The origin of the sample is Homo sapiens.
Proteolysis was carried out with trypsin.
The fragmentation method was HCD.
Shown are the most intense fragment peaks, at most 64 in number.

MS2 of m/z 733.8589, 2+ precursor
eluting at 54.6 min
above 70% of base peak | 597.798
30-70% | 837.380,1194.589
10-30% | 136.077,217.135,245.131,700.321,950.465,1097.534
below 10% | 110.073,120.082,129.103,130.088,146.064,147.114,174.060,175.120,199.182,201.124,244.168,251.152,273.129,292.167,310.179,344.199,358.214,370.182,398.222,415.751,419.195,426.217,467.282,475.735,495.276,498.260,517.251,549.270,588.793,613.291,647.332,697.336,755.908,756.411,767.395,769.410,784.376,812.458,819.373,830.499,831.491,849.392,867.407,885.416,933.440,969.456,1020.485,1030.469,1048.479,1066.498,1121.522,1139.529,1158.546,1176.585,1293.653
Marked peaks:
- y1+ +K, 147.114
- y2+ +Y, 310.179
- y4+ +ST, 498.260
- y5+ +D, 613.291
- y6+ +S, 700.321
- y7+ +H, 837.380
- y7++, 419.195
- y8+ +L, 950.465
- y8++, 475.735
- y9+ +F, 1097.534
- y9++, 549.270
- y10+ +P, 1194.589
- y10++, 597.798
- y11+ +V, 1293.653
- y11++, 647.332
- b1+ +[Acetyl]-M, 174.060
- b2+ +V, 273.129
- b3+ +P, 370.182
- b4+ +F, 517.251
- b6+ +LH, 767.395
- b8+ +SD, 969.456
- y1-H2O+, 129.103
- y1-NH3+, 130.088
- y2-H2O+, 292.167
- y7-H2O+, 819.373
- y8-NH3+, 933.440
- y10-H2O+, 1176.585
- y10-H2O++, 588.793
- b10-H2O+, 1139.529
- a1+, 146.064
- a2+, 245.131
- int. LH, 251.152
- int. VPF, 344.199
- int. PFL, 358.214
- int. FLH, 398.222
- int. PFLH, 495.276
- int. PFLHSD, 697.336
- imm H, 110.073
- imm F, 120.082
- imm Y, 136.077
Candidate: [Acetyl]-MVPFLHSDSTYK (very strong, 99%)
PTMs: acetylation on the N-terminus
Elemental formula: C67H99N15O20S
Precursor error: +8.2 ppm
Protein: tRNA (guanine(10)-N(2))-methyltransferase TRMT11 (TRMT11, Q7Z4G4)
Neutral mass: 1465.703 Da